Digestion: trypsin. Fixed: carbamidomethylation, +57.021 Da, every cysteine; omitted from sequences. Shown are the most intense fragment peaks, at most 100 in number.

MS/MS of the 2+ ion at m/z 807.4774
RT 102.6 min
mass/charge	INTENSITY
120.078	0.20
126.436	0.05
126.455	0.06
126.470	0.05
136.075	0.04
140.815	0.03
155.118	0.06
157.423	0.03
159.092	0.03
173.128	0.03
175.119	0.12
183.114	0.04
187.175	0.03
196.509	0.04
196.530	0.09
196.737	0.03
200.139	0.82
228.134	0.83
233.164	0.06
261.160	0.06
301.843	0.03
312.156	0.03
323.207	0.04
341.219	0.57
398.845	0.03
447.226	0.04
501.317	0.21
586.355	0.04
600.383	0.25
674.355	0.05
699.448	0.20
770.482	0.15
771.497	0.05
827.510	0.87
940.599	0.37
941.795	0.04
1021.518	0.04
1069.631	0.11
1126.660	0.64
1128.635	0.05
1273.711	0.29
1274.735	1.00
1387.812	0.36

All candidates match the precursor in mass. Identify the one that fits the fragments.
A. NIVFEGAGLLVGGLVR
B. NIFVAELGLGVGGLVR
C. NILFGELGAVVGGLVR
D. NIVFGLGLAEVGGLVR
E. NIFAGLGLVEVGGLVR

The answer is NILFGELGAVVGGLVR, option C. Number of matched b and y ions: 4 for A, 9 for B, 13 for C, 4 for D and 4 for E.

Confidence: 90%
Fragment ions:
| m/z | ion |
|---|---|
| 120.078 | Imm-F |
| 175.119 | y(1)+ |
| 200.139 | a(2)+ |
| 228.134 | b(2)+ |
| 233.164 | LF-CO internal |
| 261.160 | LF internal |
| 323.207 | b(3)-H2O+ |
| 341.219 | b(3)+ |
| 447.226 | LFGE internal |
| 501.317 | y(5)+ |
| 600.383 | y(6)+ |
| 674.355 | b(6)+ |
| 699.448 | y(7)+ |
| 770.482 | y(8)+ |
| 827.510 | y(9)+ |
| 940.599 | y(10)+ |
| 1069.631 | y(11)+ |
| 1126.660 | y(12)+ |
| 1273.711 | y(13)+ |